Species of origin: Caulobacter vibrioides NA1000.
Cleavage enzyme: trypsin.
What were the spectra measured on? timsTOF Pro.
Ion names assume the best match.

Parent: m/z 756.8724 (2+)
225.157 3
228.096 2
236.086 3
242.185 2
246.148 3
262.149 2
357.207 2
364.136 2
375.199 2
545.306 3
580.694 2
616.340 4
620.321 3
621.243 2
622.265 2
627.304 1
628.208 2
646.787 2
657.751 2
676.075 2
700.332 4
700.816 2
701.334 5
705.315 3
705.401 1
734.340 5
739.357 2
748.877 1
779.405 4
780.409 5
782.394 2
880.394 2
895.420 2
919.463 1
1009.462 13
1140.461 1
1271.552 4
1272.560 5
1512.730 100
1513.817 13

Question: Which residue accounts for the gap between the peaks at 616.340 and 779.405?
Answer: Gap of 163.065 observed, consistent with residue mass 163.063 for tyrosine (Y).

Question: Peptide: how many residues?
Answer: It contains 13 residues.

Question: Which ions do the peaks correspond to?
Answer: y3 = 375.199 | y5 = 545.306 | y6 = 616.340 | y7 = 779.405 | y9 = 1009.462 | y11 = 1271.552 | y12(2+) = 700.332 | b2 = 242.185 | b3 = 357.207 | b6 = 734.340 | b2-NH3 = 225.157 | p = 1512.730 | y11 M+1 = 1272.560

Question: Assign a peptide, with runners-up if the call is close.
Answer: LKDFDDYAGLEAR
Chance of being right: 0.99

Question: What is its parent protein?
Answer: Ribosome maturation factor RimP (rimP, B8GX01), residues 99 to 111.